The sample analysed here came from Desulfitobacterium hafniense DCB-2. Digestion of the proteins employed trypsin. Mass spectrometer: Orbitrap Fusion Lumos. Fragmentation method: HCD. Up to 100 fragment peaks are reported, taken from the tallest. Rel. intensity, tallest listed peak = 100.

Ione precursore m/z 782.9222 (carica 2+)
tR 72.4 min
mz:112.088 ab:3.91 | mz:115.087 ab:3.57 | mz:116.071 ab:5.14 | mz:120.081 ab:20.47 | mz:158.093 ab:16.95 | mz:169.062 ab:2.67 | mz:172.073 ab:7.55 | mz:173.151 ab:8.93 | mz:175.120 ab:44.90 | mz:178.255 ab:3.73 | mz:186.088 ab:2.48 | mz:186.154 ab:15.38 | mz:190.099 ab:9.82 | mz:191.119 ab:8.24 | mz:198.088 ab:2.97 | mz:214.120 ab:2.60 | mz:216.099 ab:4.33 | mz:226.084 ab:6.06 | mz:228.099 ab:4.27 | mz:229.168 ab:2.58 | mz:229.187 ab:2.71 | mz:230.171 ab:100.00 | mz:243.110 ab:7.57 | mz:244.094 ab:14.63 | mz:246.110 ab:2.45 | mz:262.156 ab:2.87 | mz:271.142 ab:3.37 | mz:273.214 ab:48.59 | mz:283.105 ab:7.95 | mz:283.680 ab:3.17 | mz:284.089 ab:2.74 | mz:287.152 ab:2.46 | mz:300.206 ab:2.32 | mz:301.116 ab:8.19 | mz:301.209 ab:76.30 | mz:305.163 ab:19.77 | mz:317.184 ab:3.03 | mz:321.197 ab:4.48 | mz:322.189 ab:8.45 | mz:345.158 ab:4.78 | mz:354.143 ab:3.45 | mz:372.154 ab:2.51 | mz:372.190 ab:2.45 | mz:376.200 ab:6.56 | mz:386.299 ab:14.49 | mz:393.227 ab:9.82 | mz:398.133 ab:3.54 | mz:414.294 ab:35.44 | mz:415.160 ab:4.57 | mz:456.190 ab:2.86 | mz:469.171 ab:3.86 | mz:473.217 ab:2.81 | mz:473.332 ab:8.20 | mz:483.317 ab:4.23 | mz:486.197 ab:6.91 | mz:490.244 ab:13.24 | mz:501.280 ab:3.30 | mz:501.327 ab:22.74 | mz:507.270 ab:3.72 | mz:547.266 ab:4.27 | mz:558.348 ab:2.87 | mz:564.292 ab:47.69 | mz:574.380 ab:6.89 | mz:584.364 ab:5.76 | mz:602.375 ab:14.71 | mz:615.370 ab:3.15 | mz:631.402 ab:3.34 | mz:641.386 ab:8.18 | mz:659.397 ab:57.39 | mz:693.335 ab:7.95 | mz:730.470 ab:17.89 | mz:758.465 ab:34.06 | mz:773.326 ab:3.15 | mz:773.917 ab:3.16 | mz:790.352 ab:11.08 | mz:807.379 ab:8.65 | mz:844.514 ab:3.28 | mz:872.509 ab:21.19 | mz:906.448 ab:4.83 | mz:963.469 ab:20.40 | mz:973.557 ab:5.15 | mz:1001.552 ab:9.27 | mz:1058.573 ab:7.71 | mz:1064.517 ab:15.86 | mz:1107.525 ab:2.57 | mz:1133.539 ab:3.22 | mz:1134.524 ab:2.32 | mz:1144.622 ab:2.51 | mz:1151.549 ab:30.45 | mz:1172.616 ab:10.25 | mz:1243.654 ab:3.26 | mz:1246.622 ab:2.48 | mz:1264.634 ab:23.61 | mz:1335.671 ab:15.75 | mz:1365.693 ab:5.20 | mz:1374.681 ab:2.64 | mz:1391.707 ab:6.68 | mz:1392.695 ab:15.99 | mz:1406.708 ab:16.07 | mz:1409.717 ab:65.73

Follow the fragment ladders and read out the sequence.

The precursor appears at m/z 782.9222 with charge 2+; its neutral mass is 1563.830 Da.

Stepping through the y ions from the C-terminus, beginning from water plus a proton (19.018):
y1 175.120: +156.102 = R
y2 322.189: +147.069 = F
y3 393.227: +71.038 = A
y4 507.270: +114.043 = N
y5 564.292: +57.022 = G
y6 693.335: +129.043 = E
y7 807.379: +114.044 = N
y8 906.448: +99.069 = V
y9 963.469: +57.021 = G
y10 1064.517: +101.048 = T
y11 1151.549: +87.032 = S
y12 1264.634: +113.085 = L/I
Remainder from the last y ion to MH+: 300.20 = A with the terminal +229.16

b series read N-terminus first; origin at a proton (1.007):
b1 301.209: +300.202 = A with the terminal +229.16
b2 414.294: +113.085 = L/I
b3 501.327: +87.033 = S
b4 602.375: +101.048 = T
b5 659.397: +57.022 = G
b6 758.465: +99.068 = V
b7 872.509: +114.044 = N
b8 1001.552: +129.043 = E
b9 1058.573: +57.021 = G
b10 1172.616: +114.043 = N
b11 1243.654: +71.038 = A
Final b -> MH+ less water: 303.17 = maybe F + R; order not shown

Matched to [TMT6plex]-ALSTGVNEGNAFR, 1563.821 Da calc. The masses do not tell L from I, so that choice is not read from the ladders.

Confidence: 0.99
Ions assigned:
mz,ion
112.088,imm R-NH3
120.081,imm F
158.093,y_1-NH3
172.073,int(GN)
175.120,y_1
186.088,int(NA)
214.120,int(VN)
216.099,int(NE-CO)
226.084,int(NE-H2O)
228.099,int(STG-H2O)
230.171,cleaved tag
243.110,int(GNA)
244.094,int(NE)
246.110,int(STG)
271.142,int(GVN)
273.214,a_1
283.105,int(NEG-H2O)
301.116,int(NEG)
301.209,b_1
305.163,y_2-NH3
322.189,y_2
372.154,int(EGNA)
372.190,int(TGVN)
376.200,y_3-NH3
386.299,a_2
393.227,y_3
414.294,b_2
415.160,int(NEGN)
473.332,a_3
483.317,b_3-H2O
490.244,y_4-NH3
501.327,b_3
507.270,y_4
547.266,y_5-NH3
564.292,y_5
574.380,a_4
584.364,b_4-H2O
602.375,b_4
631.402,a_5
641.386,b_5-H2O
659.397,b_5
693.335,y_6
730.470,a_6
758.465,b_6
773.917,p-H2O++
790.352,y_7-NH3
807.379,y_7
844.514,a_7
872.509,b_7
906.448,y_8
963.469,y_9
973.557,a_8
1001.552,b_8
1058.573,b_9
1064.517,y_10
1133.539,y_11-H2O
1134.524,y_11-NH3
1144.622,a_10
1151.549,y_11
1172.616,b_10
1243.654,b_11
1246.622,y_12-H2O
1264.634,y_12